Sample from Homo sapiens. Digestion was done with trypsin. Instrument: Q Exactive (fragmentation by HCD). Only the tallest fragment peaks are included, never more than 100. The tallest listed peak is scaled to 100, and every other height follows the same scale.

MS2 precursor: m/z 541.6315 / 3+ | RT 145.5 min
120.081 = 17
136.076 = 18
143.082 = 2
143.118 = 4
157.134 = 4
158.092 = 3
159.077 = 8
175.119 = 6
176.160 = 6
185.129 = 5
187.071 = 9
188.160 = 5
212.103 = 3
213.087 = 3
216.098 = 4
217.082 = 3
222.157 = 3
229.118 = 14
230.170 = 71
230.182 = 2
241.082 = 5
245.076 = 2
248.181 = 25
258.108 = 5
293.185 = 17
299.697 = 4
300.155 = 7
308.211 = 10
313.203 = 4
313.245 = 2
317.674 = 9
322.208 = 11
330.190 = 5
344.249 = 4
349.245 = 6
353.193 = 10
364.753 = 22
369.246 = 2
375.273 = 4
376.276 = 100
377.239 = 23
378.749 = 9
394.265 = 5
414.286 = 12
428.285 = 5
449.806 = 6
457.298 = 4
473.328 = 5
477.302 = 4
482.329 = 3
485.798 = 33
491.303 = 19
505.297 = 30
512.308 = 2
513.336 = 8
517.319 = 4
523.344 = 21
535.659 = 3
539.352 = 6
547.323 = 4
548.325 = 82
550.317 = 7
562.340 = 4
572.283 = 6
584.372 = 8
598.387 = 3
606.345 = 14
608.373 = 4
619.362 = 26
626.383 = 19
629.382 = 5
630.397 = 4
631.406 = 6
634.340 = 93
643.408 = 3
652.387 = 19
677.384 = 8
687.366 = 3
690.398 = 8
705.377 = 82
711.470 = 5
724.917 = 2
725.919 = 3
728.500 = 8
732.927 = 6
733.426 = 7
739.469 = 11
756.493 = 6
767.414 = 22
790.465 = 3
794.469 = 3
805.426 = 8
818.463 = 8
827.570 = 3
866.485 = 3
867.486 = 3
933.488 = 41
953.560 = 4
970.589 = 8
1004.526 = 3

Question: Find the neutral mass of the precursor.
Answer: Neutral mass: 1621.873 Da; formula: (m/z − 1.00728) × 3.

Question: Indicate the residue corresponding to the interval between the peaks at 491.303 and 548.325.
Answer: Gap 57.022: glycine (G), residue mass 57.021.

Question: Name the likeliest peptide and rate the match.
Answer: [TMT6plex]-FQEALDAAGDK[TMT6plex]
Conf.: secure

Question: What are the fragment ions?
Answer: {"120.081": "imm F", "143.082": "internal AA", "157.134": "internal AL-CO", "159.077": "internal DA-CO", "185.129": "internal AL", "187.071": "internal DA", "229.118": "internal LD", "230.170": "tag ion", "258.108": "internal QE", "300.155": "internal ALD", "349.245": "a(1)", "376.276": "y(1)", "377.239": "b(1)", "477.302": "a(2)", "491.303": "y(2)", "505.297": "b(2)", "548.325": "y(3)", "606.345": "a(3)", "619.362": "y(4)", "634.340": "b(3)", "677.384": "a(4)", "687.366": "b(4)-H2O", "690.398": "y(5)", "705.377": "b(4)", "790.465": "a(5)", "805.426": "y(6)", "818.463": "b(5)", "933.488": "b(6)", "1004.526": "b(7)"}

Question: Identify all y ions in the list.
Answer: y1, y2, y3, y4, y5 and y6.

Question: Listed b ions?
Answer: b1, b2, b3, b4, b5, b6 and b7.

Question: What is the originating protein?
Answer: Thioredoxin (TXN, P10599), residues 11 to 21.

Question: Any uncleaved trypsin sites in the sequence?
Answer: Zero.